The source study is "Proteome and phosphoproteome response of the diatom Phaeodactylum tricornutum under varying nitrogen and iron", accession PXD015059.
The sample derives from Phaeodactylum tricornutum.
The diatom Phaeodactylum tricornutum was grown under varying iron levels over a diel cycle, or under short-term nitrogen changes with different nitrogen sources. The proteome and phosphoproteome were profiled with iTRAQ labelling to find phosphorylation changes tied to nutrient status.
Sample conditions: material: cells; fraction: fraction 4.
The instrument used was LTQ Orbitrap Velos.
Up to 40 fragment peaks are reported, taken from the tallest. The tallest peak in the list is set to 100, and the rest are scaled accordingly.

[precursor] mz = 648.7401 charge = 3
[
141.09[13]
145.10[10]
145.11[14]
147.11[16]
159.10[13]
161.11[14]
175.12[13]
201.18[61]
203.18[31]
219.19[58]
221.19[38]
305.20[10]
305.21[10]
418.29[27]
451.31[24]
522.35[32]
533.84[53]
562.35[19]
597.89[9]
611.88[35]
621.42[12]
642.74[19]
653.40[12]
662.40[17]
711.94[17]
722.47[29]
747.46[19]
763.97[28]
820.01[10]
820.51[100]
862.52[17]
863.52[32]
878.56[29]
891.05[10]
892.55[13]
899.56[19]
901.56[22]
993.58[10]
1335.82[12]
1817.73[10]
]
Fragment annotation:
305.21 → whole tag
418.29 → b1
451.31 → y1
522.35 → y2
533.84 → b4²⁺
562.35 → b5²⁺
611.88 → b6²⁺
621.42 → y3
642.74 → precursor-H2O³⁺
653.40 → b7-H2O²⁺
662.40 → b7²⁺
711.94 → b8²⁺
722.47 → y4
747.46 → b9²⁺
763.97 → y9²⁺
878.56 → y6
993.58 → y7
Rank 1: (+304.21)-ITK(+304.21)DGVTVAK(+304.21) (confident)
Elemental formula: C66[13C]21H154N21[15N]3O24; Calculated mass: 1943.2183 Da; Intensity explained: 42%; Cleavages seen: 8 of 9